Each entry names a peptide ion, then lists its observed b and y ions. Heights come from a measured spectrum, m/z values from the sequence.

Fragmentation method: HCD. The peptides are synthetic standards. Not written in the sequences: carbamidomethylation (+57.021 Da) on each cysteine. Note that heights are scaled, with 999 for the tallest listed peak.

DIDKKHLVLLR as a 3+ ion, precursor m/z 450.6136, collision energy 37
175.1190: 841 y(1) / 229.1183: 158 b(2) / 288.2030: 184 y(2) / 375.7529: 421 y(6)++ / 401.2871: 657 y(3) / 425.7427: 26 b(7)++ / 439.8004: 131 y(7)++ / 500.3555: 999 y(4) / 503.8478: 184 y(8)++ / 561.3613: 315 y(9)++ /
600.3351: 26 b(5) / 613.4396: 868 y(5) / 750.4985: 841 y(6) / 878.5934: 210 y(7)

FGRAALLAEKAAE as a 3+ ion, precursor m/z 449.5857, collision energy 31
148.0604: 100 y(1) / 219.0975: 30 y(2) / 252.1399: 30 b(5)++ / 290.1347: 10 y(3) / 308.6819: 20 b(6)++ / 309.6583: 20 y(6)++ / 361.1983: 40 b(3) / 366.2003: 20 y(7)++ / 418.2296: 190 y(4) / 432.2354: 40 b(4) /
503.2725: 350 b(5) / 547.2722: 210 y(5) / 564.8298: 30 b(11)++ / 600.3408: 40 y(12)++ / 616.3566: 999 b(6) / 618.3093: 420 y(6) / 729.4406: 150 b(7) / 731.3934: 60 y(7) / 800.4777: 30 b(8) / 929.5203: 20 b(9)

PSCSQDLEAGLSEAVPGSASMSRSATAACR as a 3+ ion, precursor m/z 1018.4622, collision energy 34
175.1190: 130 y(1) / 185.0921: 60 b(2) / 345.1227: 90 b(3) / 432.1548: 70 b(4) / 560.2133: 90 b(5) / 599.2768: 40 y(11)++ / 675.2403: 210 b(6) / 755.3484: 999 y(15)++ / 788.3243: 50 b(7) / 804.8827: 130 y(16)++ /
840.4012: 250 y(17)++ / 904.9225: 150 y(18)++ / 917.3669: 70 b(8) / 948.4385: 330 y(19)++ / 988.4041: 40 b(9) / 1004.9806: 100 y(20)++ / 1033.4913: 719 y(21)++ / 1069.0099: 639 y(22)++ / 1133.5311: 559 y(23)++ / 1159.5229: 40 b(23)++ /
1190.0732: 370 y(24)++ / 1238.5576: 50 b(25)++ / 1247.5867: 250 y(25)++ / 1311.6160: 70 y(26)++ / 1355.1320: 150 y(27)++ / 1355.6155: 150 y(13) / 1478.6633: 80 y(29)++

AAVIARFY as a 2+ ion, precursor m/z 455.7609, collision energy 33
143.0815: 210 b(2) / 182.0812: 100 y(1) / 242.1499: 140 b(3) / 329.1496: 60 y(2) / 485.2507: 80 y(3) / 556.2878: 829 y(4) / 582.3722: 30 b(6) / 669.3719: 999 y(5) / 768.4403: 410 y(6) / 839.4774: 60 y(7)

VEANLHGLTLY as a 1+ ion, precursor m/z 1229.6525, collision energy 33
229.1183: 110 b(2) / 295.1652: 30 y(2) / 300.1554: 80 b(3) / 414.1983: 240 b(4) / 527.2824: 370 b(5) / 664.3413: 959 b(6) / 703.3774: 879 y(6) / 721.3628: 999 b(7) / 816.4614: 160 y(7) / 834.4468: 829 b(8) /
930.5043: 60 y(8) / 935.4945: 539 b(9) / 1001.5414: 110 y(9) / 1048.5786: 270 b(10) / 1130.5841: 40 y(10)

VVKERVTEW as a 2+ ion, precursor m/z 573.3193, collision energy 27
199.1441: 250 b(2) / 205.0972: 260 y(1) / 334.1397: 40 y(2) / 471.2744: 280 b(8)++ / 474.2509: 959 y(7)++ / 523.7851: 430 y(8)++ / 690.3569: 80 y(5) / 711.4512: 60 b(6) / 812.4988: 140 b(7) / 819.3995: 350 y(6) /
941.5414: 240 b(8) / 947.4945: 999 y(7) / 1046.5629: 80 y(8)

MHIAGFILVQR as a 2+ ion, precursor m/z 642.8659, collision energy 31
175.1190: 60 y(1) / 269.1067: 999 b(2) / 303.1775: 30 y(2) / 382.1907: 360 b(3) / 402.2459: 20 y(3) / 453.2278: 60 b(4) / 515.3300: 50 y(4) / 577.3456: 180 y(10)++ / 628.4141: 60 y(5) / 657.3177: 30 b(6) /
770.4018: 20 b(7) / 775.4825: 70 y(6) / 832.5040: 330 y(7) / 903.5411: 829 y(8) / 1016.6251: 779 y(9) / 1153.6841: 20 y(10)

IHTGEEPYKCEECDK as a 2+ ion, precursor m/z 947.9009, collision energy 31
147.1128: 30 y(1) / 251.1503: 999 b(2) / 262.1397: 60 y(2) / 352.1979: 210 b(3) / 409.2194: 30 b(4) / 422.1704: 170 y(3) / 538.2620: 110 b(5) / 551.2130: 90 y(4) / 614.7523: 30 y(9)++ / 667.3046: 270 b(6) /
679.2736: 20 y(10)++ / 680.2556: 60 y(5) / 772.3056: 30 y(12)++ / 817.3347: 20 b(13)++ / 822.8295: 380 y(13)++ / 840.2863: 210 y(6) / 874.8481: 100 b(14)++ / 891.3589: 380 y(14)++ / 927.4207: 50 b(8) / 968.3812: 130 y(7) /
1055.5156: 50 b(9) / 1131.4446: 30 y(8) / 1228.4973: 460 y(9) / 1344.5889: 40 b(11) / 1357.5399: 100 y(10) / 1473.6315: 40 b(12) / 1486.5825: 40 y(11) / 1543.6039: 220 y(12) / 1644.6516: 310 y(13)